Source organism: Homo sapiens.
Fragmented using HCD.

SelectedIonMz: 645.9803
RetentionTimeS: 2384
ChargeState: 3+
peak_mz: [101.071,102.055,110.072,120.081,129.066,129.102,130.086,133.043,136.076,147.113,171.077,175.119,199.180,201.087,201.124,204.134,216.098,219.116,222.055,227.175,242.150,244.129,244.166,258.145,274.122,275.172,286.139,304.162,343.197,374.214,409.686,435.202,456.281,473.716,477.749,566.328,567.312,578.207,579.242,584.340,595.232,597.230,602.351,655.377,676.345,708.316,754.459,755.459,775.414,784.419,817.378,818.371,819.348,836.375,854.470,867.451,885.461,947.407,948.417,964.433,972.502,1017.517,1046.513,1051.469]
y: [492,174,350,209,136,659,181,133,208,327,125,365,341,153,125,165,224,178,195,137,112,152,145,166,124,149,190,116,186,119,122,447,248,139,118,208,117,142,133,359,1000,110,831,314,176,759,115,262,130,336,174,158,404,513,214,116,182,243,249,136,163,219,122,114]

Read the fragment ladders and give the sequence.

With a charge of 3+, the precursor at m/z 645.9803 amounts to 1934.919 Da as a neutral molecule.

Start at 19.018 (water plus a proton) and follow the y series from the C-terminus:
y1 147.113: +128.095 = K
y2 275.172: +128.059 = Q
y3 435.202: +160.030 = C(+57.02)
y4 595.232: +160.030 = C(+57.02)
y5 708.316: +113.084 = L/I
y6 836.375: +128.059 = Q
y7 964.433: +128.058 = Q
y8 1051.469: +87.036 = S
Whole peptide (MH+) minus the last y ion: 884.46 = a stretch of undetermined residues

Beginning at a proton (1.007), read the b ions from the N-terminus:
b2 244.129: +243.122 = tentatively D + K, or R + S, order unknown
b3 343.197: +99.068 = V
b4 456.281: +113.084 = L/I
b5 584.340: +128.059 = Q
b6 655.377: +71.037 = A
b7 784.419: +129.042 = E
b8 885.461: +101.042 = T
b9 972.502: +87.041 = S

What the steps support is <gap 243.122>VLQAETSQQLC(cam)C(cam)QK; they leave the rest open. L stands for leucine or isoleucine, which have the same mass.

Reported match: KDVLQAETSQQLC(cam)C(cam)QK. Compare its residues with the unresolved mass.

KD weighs 243.122, for the gap of 243.122.
Whole peptide: calculated 1934.919 Da, measured 1934.919.

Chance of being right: 0.99
Identified fragments: 595.23 y4, 708.32 y5, 129.10 y1-H2O, 836.38 y6, 101.07 immonium Q, 435.20 y3, 819.35 y6-NH3, 584.34 b5, 784.42 b7, 147.11 y1, 655.38 b6, 948.42 y7-NH3 iso1, 456.28 b4, 947.41 y7-NH3, 216.10 internal-SQ, 566.33 b5-H2O, 343.20 b3, 885.46 b8, 130.09 y1-NH3, 102.06 immonium E, 258.15 y2-NH3, 972.50 b9, 201.09 internal-AE, 244.13 b2, 275.17 y2, 578.21 y4-NH3, 964.43 y7, 133.04 immonium C(cam), 274.12 internal-LC(cam), 477.75 b9-H2O^2+, 567.31 b5-NH3, 867.45 b8-H2O, 1051.47 y8, 242.15 internal-LQ